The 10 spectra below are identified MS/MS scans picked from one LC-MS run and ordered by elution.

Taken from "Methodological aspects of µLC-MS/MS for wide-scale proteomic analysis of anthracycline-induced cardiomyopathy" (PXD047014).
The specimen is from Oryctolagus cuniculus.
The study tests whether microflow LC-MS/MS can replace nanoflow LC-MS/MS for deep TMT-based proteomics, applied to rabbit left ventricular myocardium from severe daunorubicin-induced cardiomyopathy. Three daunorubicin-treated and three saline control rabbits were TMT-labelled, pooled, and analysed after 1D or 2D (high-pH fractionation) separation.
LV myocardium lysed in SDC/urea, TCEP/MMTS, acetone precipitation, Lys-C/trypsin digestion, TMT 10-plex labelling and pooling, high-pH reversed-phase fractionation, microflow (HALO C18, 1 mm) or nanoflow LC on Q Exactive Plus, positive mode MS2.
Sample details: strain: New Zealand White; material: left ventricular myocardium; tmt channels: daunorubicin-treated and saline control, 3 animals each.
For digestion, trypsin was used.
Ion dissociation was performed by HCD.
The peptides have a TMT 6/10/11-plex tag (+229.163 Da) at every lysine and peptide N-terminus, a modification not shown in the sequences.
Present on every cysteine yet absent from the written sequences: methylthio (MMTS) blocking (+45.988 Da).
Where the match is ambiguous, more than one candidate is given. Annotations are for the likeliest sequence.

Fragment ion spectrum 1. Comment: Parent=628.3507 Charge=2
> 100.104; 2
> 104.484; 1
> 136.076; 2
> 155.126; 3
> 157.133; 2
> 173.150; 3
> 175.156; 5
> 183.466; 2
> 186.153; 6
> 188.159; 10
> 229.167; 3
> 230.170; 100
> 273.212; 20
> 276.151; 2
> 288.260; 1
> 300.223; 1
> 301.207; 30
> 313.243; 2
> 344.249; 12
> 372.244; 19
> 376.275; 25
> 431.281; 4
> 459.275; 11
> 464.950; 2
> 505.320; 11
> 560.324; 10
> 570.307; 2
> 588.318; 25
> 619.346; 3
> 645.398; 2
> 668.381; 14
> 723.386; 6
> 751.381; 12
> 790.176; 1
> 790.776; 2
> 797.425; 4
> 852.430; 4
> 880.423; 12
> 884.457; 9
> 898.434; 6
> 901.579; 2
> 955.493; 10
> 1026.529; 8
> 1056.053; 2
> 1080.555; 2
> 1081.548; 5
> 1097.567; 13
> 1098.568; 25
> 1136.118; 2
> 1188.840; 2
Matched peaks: [(376.275, "y1 +K"), (505.320, "y2 +E"), (668.381, "y3 +Y"), (797.425, "y4 +E"), (884.457, "y5 +S"), (955.493, "y6 +A"), (301.207, "b1 +A"), (372.244, "b2 +A"), (459.275, "b3 +S"), (588.318, "b4 +E"), (751.381, "b5 +Y"), (880.423, "b6 +E"), (570.307, "b4-H2O"), (273.212, "a1"), (344.249, "a2"), (431.281, "a3"), (560.324, "a4"), (723.386, "a5"), (852.430, "a6"), (619.346, "precursor-H2O^2"), (136.076, "imm Y"), (230.170, "cleaved tag")]
ID: AASEYEK
Match confidence: near certain
Molecular formula: C50[13C]8H92N10[15N]2O18; Monoisotopic mass: 1254.6862 Da; Backbone bonds with an ion: 6 of 6; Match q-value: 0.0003; Residues the ladder does not order: none

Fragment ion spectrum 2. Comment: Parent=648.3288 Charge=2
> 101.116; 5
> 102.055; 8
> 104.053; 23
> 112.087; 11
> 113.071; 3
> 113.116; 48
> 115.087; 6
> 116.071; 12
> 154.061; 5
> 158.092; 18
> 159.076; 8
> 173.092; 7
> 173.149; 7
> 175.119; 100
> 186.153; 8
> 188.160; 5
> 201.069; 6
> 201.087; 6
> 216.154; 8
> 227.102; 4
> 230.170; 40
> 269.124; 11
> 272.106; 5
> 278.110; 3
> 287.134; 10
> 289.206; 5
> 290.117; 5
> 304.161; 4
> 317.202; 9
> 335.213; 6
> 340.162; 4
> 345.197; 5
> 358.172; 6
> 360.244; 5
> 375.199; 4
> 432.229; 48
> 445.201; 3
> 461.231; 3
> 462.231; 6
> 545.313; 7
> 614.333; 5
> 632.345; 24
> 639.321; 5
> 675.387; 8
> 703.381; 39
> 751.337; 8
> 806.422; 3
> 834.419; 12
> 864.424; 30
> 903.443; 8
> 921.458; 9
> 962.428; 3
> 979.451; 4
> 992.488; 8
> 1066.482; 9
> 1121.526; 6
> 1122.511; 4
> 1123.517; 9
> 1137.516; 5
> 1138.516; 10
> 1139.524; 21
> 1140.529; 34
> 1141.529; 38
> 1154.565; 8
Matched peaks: [(175.119, "y1 +R"), (304.161, "y2 +E"), (375.199, "y3 +A"), (462.231, "y4 +S"), (751.337, "y7 +SAM"), (864.424, "y8 +L"), (979.451, "y9 +D"), (317.202, "b1 +S"), (432.229, "b2 +D"), (545.313, "b3 +L"), (632.345, "b4 +S"), (703.381, "b5 +A"), (834.419, "b6 +M"), (921.458, "b7 +S"), (992.488, "b8 +A"), (1121.526, "b9 +E"), (158.092, "y1-NH3"), (287.134, "y2-NH3"), (358.172, "y3-NH3"), (445.201, "y4-NH3"), (962.428, "y9-NH3"), (614.333, "b4-H2O"), (903.443, "b7-H2O"), (289.206, "a1"), (675.387, "a5"), (806.422, "a6"), (639.321, "precursor-H2O^2"), (159.076, "internal SA"), (173.092, "internal AE-CO"), (201.087, "internal AE"), (272.106, "internal SAM-H2O"), (290.117, "internal SAM"), (102.055, "imm E"), (104.053, "imm M"), (112.087, "imm R-NH3"), (230.170, "cleaved tag")]
ID: SDLSAMSAER
Match confidence: near certain
Molecular formula: C49[13C]4H91N14[15N]O20S; Monoisotopic mass: 1294.6390 Da; Backbone bonds with an ion: 9 of 9; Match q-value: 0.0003; Residues the ladder does not order: none

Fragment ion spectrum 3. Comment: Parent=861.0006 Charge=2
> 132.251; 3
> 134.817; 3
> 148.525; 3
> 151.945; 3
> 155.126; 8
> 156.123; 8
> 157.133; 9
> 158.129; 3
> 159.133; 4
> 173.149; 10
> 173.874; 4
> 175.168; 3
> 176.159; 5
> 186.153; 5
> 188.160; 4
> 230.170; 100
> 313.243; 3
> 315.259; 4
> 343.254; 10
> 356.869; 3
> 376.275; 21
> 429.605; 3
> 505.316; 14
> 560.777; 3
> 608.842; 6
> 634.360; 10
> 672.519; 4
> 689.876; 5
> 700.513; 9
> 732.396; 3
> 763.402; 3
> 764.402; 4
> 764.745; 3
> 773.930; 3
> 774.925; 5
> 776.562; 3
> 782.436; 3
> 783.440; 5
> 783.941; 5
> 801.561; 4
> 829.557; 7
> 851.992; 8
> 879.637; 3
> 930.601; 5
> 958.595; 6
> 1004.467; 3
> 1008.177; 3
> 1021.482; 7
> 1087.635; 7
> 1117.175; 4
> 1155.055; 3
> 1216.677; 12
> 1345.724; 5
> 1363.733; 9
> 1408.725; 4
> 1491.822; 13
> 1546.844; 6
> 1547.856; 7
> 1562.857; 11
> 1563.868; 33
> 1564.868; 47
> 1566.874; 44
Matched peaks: [(376.275, "y1 +K"), (505.316, "y2 +E"), (634.360, "y3 +E"), (763.402, "y4 +E"), (1021.482, "y6 +EE"), (689.876, "y7^2 +K"), (343.254, "b1 +L"), (700.513, "b2 +K"), (829.557, "b3 +E"), (958.595, "b4 +E"), (1087.635, "b5 +E"), (1216.677, "b6 +E"), (608.842, "b6^2"), (1345.724, "b7 +E"), (1004.467, "y6-NH3"), (315.259, "a1"), (672.519, "a2"), (801.561, "a3"), (930.601, "a4"), (851.992, "precursor-H2O^2"), (230.170, "cleaved tag")]
ID: LKEEEEEK
Match confidence: near certain
Molecular formula: C67[13C]12H132N13[15N]3O25; Monoisotopic mass: 1719.9863 Da; Backbone bonds with an ion: 7 of 7; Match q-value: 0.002; Residues the ladder does not order: none

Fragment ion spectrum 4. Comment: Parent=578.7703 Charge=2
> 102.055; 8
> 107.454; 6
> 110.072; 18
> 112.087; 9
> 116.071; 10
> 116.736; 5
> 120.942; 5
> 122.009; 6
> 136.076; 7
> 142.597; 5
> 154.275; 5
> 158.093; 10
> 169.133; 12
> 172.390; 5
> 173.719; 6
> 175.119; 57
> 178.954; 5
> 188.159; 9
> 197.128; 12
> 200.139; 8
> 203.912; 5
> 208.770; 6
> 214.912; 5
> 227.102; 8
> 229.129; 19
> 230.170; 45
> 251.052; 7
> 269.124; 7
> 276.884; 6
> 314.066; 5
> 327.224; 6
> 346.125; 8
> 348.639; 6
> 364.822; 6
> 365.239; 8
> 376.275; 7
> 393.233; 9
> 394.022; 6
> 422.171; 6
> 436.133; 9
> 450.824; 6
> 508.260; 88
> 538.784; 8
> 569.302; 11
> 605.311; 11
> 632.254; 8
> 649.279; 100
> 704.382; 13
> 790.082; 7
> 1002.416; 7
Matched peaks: [(175.119, "y1 +R"), (649.279, "y5"), (393.233, "b1 +Y"), (508.260, "b2 +D"), (605.311, "b3 +P"), (704.382, "b4 +V"), (158.093, "y1-NH3"), (436.133, "y3-NH3"), (632.254, "y5-NH3"), (365.239, "a1"), (169.133, "internal PV-CO"), (197.128, "internal PV"), (346.125, "internal PVC"), (102.055, "imm E"), (112.087, "imm R-NH3"), (136.076, "imm Y"), (230.170, "cleaved tag")]
ID: YDPVCER
Match confidence: very likely
Molecular formula: C46[13C]4H78N11[15N]O15S2; Monoisotopic mass: 1155.5256 Da; Backbone bonds with an ion: 5 of 6; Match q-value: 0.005; Residues the ladder does not order: C5-E6

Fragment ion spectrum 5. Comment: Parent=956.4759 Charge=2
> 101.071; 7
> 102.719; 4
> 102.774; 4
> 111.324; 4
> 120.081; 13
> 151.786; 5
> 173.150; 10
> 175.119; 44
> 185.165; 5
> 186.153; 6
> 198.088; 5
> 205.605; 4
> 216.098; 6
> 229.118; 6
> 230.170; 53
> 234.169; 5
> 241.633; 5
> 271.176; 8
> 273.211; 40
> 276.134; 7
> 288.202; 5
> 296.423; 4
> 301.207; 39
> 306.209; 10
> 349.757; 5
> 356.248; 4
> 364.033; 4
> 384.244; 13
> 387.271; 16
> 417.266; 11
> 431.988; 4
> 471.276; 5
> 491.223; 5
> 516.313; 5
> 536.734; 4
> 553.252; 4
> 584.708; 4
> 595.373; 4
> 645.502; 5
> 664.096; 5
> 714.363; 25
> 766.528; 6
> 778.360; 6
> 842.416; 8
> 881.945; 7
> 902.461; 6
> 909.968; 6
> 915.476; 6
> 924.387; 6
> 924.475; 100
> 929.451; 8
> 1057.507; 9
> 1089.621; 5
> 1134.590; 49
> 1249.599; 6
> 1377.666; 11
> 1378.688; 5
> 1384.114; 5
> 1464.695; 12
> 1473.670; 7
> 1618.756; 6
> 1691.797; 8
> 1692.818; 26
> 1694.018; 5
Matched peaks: [(175.119, "y1 +R"), (288.202, "y2 +I"), (387.271, "y3 +V"), (516.313, "y4 +E"), (1134.590, "y10"), (1249.599, "y11 +D"), (1377.666, "y12 +Q"), (1464.695, "y13 +S"), (301.207, "b1 +A"), (778.360, "b5"), (271.176, "y2-NH3"), (902.461, "y7-NH3"), (384.244, "b2-CH4SO"), (471.276, "b3-CH4SO"), (714.363, "b5-CH4SO"), (842.416, "b7-CH4SO"), (929.451, "b8-CH4SO"), (1057.507, "b9-CH4SO"), (273.211, "a1"), (924.475, "precursor-CH4SO^2"), (198.088, "internal GAS-H2O"), (216.098, "internal GAS"), (491.223, "internal SQFQ"), (101.071, "imm Q"), (120.081, "imm F"), (230.170, "cleaved tag")]
ID: AM[Oxidation]SQDGASQFQEVIR
Match confidence: near certain
Molecular formula: C77[13C]4H131N22[15N]O28S; Monoisotopic mass: 1910.9359 Da; Backbone bonds with an ion: 9 of 14; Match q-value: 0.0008; Residues the ladder does not order: G6-Q11

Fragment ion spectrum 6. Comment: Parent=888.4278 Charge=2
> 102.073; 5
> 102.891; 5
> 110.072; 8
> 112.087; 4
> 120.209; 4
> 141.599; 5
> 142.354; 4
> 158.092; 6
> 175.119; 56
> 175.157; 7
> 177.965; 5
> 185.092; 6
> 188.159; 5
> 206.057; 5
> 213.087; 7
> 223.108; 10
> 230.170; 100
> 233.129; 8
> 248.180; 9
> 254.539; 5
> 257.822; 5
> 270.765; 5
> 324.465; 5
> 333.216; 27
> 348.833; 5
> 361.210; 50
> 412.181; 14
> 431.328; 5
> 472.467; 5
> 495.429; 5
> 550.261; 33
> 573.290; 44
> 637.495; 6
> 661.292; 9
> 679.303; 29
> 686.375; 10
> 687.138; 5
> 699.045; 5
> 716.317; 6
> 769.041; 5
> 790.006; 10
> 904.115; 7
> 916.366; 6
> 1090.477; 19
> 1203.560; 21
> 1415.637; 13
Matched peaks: [(175.119, "y1 +R"), (550.261, "y4 +PYD"), (679.303, "y5 +E"), (1090.477, "y10"), (1203.560, "y11 +L"), (1415.637, "y13 +PD"), (361.210, "b1 +M"), (573.290, "b3 +PD"), (686.375, "b4 +L"), (158.092, "y1-NH3"), (661.292, "y5-H2O"), (333.216, "a1"), (185.092, "internal PD-CO"), (213.087, "internal PD"), (412.181, "internal PGAAD"), (112.087, "imm R-NH3"), (230.170, "cleaved tag")]
ID: MPDLPGAADEPYDR
Match confidence: very likely
Molecular formula: C74[13C]4H119N18[15N]O26S; Monoisotopic mass: 1774.8399 Da; Backbone bonds with an ion: 6 of 13; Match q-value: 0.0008; Residues the ladder does not order: P2-D3, P5-D9, P11-D13

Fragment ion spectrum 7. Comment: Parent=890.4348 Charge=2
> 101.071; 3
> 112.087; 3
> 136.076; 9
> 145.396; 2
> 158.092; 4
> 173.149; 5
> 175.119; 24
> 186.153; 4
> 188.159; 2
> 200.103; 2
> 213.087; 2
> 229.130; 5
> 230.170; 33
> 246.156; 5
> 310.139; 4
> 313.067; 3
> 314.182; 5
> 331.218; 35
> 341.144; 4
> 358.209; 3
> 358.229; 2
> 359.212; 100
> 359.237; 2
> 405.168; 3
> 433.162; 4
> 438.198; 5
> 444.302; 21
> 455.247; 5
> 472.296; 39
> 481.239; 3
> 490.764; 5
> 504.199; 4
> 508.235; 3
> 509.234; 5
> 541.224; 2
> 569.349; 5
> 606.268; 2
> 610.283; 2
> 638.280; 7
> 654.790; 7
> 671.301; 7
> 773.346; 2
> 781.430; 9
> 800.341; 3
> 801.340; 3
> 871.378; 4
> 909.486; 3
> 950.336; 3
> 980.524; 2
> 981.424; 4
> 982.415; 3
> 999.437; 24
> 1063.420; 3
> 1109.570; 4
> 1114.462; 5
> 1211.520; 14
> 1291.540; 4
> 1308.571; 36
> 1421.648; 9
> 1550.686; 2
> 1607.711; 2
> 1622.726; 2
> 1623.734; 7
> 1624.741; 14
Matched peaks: [(175.119, "y1 +R"), (246.156, "y2 +A"), (359.237, "y3 +I"), (508.235, "y4 +C"), (671.301, "y5 +Y"), (800.341, "y6 +E"), (871.378, "y7 +A"), (999.437, "y8 +Q"), (1114.462, "y9 +D"), (1211.520, "y10 +P"), (606.268, "y10^2"), (1308.571, "y11 +P"), (654.790, "y11^2"), (359.212, "b1 +E"), (472.296, "b2 +L"), (569.349, "b3 +P"), (781.430, "b5 +PD"), (909.486, "b6 +Q"), (980.524, "b7 +A"), (1109.570, "b8 +E"), (158.092, "y1-NH3"), (229.130, "y2-NH3"), (981.424, "y8-H2O"), (982.415, "y8-NH3"), (1291.540, "y11-NH3"), (331.218, "a1"), (444.302, "a2"), (200.103, "internal QA"), (213.087, "internal PD"), (310.139, "internal PPD"), (313.067, "internal YC"), (341.144, "internal PDQ"), (438.198, "internal PPDQ"), (509.234, "internal PPDQA"), (541.224, "internal PDQAE"), (638.280, "internal PPDQAE"), (101.071, "imm Q"), (112.087, "imm R-NH3"), (136.076, "imm Y"), (230.170, "cleaved tag")]
ID: ELPPDQAEYCIAR
Match confidence: near certain
Molecular formula: C74[13C]4H123N18[15N]O24S2; Monoisotopic mass: 1778.8534 Da; Backbone bonds with an ion: 12 of 12; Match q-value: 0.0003; Residues the ladder does not order: none

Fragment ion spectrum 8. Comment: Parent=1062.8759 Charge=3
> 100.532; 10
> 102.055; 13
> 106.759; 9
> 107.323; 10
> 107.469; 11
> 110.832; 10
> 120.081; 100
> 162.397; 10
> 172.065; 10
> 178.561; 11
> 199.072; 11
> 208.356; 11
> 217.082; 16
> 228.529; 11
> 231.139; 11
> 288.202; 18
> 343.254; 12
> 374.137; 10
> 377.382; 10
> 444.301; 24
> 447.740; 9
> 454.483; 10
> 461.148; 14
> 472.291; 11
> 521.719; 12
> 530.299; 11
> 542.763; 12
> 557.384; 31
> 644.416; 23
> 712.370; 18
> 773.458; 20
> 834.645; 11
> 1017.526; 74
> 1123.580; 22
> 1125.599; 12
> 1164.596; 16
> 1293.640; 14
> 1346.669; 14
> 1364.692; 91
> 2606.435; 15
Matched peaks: [(288.202, "y2 +IR"), (712.370, "y6"), (1123.580, "y10"), (1364.692, "y13 +PGS"), (343.254, "b1 +I"), (444.301, "b2 +T"), (557.384, "b3 +I"), (644.416, "b4 +S"), (773.458, "b5 +E"), (1017.526, "b7 +ED"), (1164.596, "b8 +F"), (1293.640, "b9 +E"), (1346.669, "y13-H2O"), (199.072, "internal SE-H2O"), (217.082, "internal SE"), (461.148, "internal SEED"), (102.055, "imm E"), (120.081, "imm F")]
ID: ITISEEDFEDTVTIPGSPTNVHASEIR
Match confidence: very likely
Molecular formula: C135[13C]4H221N34[15N]O50; Monoisotopic mass: 3185.5931 Da; Backbone bonds with an ion: 12 of 26; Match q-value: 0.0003; Residues the ladder does not order: E6-D7, D10-I14, P15-S17, P18-V21, H22-E25, I26-R27

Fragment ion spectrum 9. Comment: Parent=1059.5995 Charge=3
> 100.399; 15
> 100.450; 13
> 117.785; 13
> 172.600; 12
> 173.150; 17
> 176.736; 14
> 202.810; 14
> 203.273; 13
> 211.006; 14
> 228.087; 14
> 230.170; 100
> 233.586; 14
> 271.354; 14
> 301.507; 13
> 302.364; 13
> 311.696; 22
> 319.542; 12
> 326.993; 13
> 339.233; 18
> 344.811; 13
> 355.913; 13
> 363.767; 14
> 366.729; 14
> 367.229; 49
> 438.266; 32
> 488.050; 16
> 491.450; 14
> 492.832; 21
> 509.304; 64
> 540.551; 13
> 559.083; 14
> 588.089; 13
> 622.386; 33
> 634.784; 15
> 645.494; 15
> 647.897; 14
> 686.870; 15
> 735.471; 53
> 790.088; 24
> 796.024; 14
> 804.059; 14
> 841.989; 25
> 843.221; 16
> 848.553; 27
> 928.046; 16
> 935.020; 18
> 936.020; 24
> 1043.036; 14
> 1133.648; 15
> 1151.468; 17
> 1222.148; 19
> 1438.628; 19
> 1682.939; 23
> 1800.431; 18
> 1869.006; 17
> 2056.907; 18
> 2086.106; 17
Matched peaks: [(1682.939, "y13"), (841.989, "y13^2"), (1869.006, "y15 +GE"), (935.020, "y15^2"), (1043.036, "y17^2 +TD"), (367.229, "b1 +H"), (438.266, "b2 +A"), (509.304, "b3 +A"), (622.386, "b4 +I"), (311.696, "b4^2"), (735.471, "b5 +L"), (848.553, "b6 +I"), (339.233, "a1"), (230.170, "cleaved tag")]
ID: HAAILIMLTDGEPTEGVTDRPQILK
Match confidence: very likely
Molecular formula: C135[13C]8H240N34[15N]2O42S; Monoisotopic mass: 3175.7681 Da; Backbone bonds with an ion: 9 of 24; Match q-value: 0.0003; Residues the ladder does not order: M7-L8, T9-D10, G11-E12, P13-K25

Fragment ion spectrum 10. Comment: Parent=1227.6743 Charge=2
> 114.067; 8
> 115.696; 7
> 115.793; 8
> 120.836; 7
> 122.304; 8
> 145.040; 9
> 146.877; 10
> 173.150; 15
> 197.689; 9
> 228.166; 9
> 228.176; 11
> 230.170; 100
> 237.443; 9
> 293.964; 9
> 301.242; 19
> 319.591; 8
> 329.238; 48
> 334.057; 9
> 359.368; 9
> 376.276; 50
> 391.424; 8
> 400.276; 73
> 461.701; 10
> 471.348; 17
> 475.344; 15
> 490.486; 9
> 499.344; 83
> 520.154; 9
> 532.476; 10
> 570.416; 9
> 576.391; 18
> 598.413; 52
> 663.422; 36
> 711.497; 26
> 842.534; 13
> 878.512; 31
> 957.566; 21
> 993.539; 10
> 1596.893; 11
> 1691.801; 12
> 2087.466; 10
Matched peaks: [(376.276, "y1 +K"), (475.344, "y2 +V"), (576.391, "y3 +T"), (663.422, "y4 +S"), (878.512, "y6 +SQ"), (993.539, "y7 +D"), (329.238, "b1 +V"), (400.276, "b2 +A"), (499.344, "b3 +V"), (598.413, "b4 +V"), (711.497, "b5 +L"), (842.534, "b6 +M"), (957.566, "b7 +D"), (301.242, "a1"), (471.348, "a3"), (570.416, "a4"), (230.170, "cleaved tag")]
ID: VAVVLMDTQGAFDSQSTVK
Match confidence: near certain
Molecular formula: C102[13C]8H182N24[15N]2O34S; Monoisotopic mass: 2453.3242 Da; Backbone bonds with an ion: 13 of 18; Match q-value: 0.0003; Residues the ladder does not order: T8-F12, S14-Q15